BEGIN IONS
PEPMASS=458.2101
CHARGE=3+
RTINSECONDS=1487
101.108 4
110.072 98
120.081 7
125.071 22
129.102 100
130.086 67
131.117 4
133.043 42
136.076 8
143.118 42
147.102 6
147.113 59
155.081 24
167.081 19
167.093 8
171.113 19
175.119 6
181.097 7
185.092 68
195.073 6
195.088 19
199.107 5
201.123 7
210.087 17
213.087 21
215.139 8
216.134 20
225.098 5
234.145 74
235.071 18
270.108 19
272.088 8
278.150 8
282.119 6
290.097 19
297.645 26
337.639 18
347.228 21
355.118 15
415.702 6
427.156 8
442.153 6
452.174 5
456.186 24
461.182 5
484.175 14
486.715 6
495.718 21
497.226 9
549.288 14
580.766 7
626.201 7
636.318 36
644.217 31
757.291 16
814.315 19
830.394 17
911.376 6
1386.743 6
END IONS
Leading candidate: DPGLC[+57.0215]GHSSDISK (0.99)
Modifications: carbamidomethylation on C5
Chemical formula: C55H89N17O22S
Explained intensity: 76%
Residues whose order the peaks leave open: D1-P2, G6-H7
Fragment assignments: y1-H2O = 129.102 | imm(H) = 110.072 | y2 = 234.145 | a2 = 185.092 | y1-NH3 = 130.086 | y1 = 147.113 | GL-CO internal = 143.118 | imm(C(cam)) = 133.043 | y6 = 636.318 | b9^2 = 456.186 | PG internal = 155.081 | b2 = 213.087 | y3 = 347.228 | y9^2 = 495.718 | y2-H2O = 216.134 | GL internal = 171.113 | SSD internal = 290.097 | b3 = 270.108 | GH internal = 195.088 | y8 = 830.394 | C[+57.0215]GH internal = 355.118 | y5 = 549.288 | SSD-H2O internal = 272.088 | HSSD internal = 427.156 | GH-CO internal = 167.093 | IS internal = 201.123 | y11^2 = 580.766 | y8^2 = 415.702 | y9-H2O^2 = 486.715 | C[+57.0215]GHS internal = 442.153 | GHS internal = 282.119 | b2-H2O = 195.073 | HS internal = 225.098 | imm(K) = 101.108

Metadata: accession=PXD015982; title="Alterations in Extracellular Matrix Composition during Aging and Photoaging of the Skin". Sample origin: Homo sapiens. Conditions of this sample: material: skin, forearm (sun-exposed). Cleavage enzyme: trypsin. The instrument was LTQ Orbitrap Velos.